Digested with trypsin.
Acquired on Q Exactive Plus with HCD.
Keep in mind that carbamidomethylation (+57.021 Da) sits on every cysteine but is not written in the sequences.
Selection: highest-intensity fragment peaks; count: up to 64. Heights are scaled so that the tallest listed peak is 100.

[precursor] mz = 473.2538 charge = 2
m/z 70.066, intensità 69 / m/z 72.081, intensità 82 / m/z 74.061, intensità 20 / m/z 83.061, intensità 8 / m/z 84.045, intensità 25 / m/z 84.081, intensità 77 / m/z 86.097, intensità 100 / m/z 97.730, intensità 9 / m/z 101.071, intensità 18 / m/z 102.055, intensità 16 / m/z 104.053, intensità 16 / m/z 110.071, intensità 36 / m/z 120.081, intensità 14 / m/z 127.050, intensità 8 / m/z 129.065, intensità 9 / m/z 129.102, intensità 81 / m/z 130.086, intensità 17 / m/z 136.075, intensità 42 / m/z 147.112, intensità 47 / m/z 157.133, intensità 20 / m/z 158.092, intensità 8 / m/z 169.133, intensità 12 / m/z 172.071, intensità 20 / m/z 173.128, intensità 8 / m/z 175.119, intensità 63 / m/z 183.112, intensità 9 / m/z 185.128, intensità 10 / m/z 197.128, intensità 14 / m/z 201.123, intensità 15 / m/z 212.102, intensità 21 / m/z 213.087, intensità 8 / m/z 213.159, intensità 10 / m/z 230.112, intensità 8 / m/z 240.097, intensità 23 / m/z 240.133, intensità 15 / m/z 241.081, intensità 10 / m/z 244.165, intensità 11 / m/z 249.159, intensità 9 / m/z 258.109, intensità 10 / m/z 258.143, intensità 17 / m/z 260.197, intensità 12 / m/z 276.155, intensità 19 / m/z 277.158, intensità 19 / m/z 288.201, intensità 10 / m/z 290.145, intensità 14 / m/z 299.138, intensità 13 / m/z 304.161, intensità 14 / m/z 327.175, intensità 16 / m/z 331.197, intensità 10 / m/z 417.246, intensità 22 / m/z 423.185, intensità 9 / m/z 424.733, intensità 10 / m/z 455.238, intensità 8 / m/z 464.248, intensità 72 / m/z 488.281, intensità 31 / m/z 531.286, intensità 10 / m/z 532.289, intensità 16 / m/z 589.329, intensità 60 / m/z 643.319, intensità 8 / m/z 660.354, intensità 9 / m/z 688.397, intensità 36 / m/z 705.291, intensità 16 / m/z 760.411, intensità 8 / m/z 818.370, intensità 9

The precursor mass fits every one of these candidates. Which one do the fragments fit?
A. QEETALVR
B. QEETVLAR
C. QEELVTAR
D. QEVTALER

D, QEVTALER.

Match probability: 0.99
Fragment assignments:
- y(1) +R, 175.119
- y(2) +E, 304.161
- y(3) +L, 417.246
- y(4) +A, 488.281
- y(5) +T, 589.329
- y(6) +V, 688.397
- b(2) +QE, 258.109
- y(1)-NH3, 158.092
- b(2)-H2O, 240.097
- b(2)-NH3, 241.081
- a(1), 101.071
- a(2), 230.112
- p-H2O++, 464.248
- immonium V, 72.081
- immonium T, 74.061
- immonium E-H2O, 84.045
- immonium L/I, 86.097
- immonium E, 102.055